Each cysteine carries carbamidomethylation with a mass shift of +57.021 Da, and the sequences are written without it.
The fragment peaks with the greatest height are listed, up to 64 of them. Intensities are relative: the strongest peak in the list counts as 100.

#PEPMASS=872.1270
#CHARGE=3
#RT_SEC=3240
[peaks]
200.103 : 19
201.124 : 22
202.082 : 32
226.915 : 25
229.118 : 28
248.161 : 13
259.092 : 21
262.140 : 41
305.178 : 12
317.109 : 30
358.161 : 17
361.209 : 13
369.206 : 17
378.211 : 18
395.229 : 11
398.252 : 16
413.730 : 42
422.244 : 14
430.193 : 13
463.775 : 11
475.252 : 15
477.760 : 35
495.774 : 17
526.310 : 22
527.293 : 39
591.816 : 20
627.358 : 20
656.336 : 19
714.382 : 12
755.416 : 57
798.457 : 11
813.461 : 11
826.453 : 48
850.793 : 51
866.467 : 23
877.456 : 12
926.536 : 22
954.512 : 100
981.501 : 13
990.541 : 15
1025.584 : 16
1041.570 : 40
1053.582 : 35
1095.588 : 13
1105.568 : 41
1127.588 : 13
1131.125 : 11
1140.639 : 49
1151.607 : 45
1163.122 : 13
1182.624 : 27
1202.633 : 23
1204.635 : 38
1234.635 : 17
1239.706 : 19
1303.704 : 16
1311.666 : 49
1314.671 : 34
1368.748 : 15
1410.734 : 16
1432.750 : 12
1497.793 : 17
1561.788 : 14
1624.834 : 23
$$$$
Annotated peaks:
ion	m/z
y2 +DK	262.14
y3 +V	361.21
y4 +N	475.25
y7 +M[Oxidation]RV	877.46
y8 +I	990.54
y8²⁺	495.77
y9 +D	1105.57
y10 +V	1204.64
y11 +V	1303.70
y12 +E	1432.75
y13 +E	1561.79
b3 +RLQ	398.25
b4 +Q	526.31
b5 +T	627.36
b6 +Q	755.42
b6²⁺	378.21
b7 +A	826.45
b7²⁺	413.73
b8 +Q	954.51
b8²⁺	477.76
b9 +V	1053.58
b9²⁺	527.29
b10 +E	1182.62
b10²⁺	591.82
b11 +E	1311.67
b11²⁺	656.34
b12 +V	1410.73
b14 +VD	1624.83
b19²⁺	1127.59
b21²⁺ +VD	1234.64
y7-CH4SO	813.46
y8-CH4SO	926.54
y8-CH4SO²⁺	463.78
y9-CH4SO	1041.57
y10-CH4SO	1140.64
y11-CH4SO	1239.71
y12-CH4SO	1368.75
y13-CH4SO	1497.79
b5-H2O²⁺	305.18
b6-H2O²⁺	369.21
a7	798.46
a9	1025.58
precursor-CH4SO³⁺	850.79
internal-QA	200.10
internal-VE-CO	201.12
internal-VE	229.12
internal-EE	259.09
internal-VEE	358.16
Matches:
1. RLQQTQAQVEEVVDIM[Oxidation]RVNVDK	almost certain, 99%
Modifications: oxidation on M16 | Protein match: Synaptobrevin (P47194) | Neutral mass: 2613.359 Da

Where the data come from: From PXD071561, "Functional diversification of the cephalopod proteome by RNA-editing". Source organism: Doryteuthis pealeii. Multi-protease digestion; acetyl-lysine, ADP-ribosylation remnant (snake venom phosphodiesterase) and ubiquitin remnant enrichments with matching abundance runs; LC-MS/MS on an Orbitrap Exploris 480. Proteins were subjected to digestion with trypsin. Fragmentation: HCD; instrument: Orbitrap Exploris 480.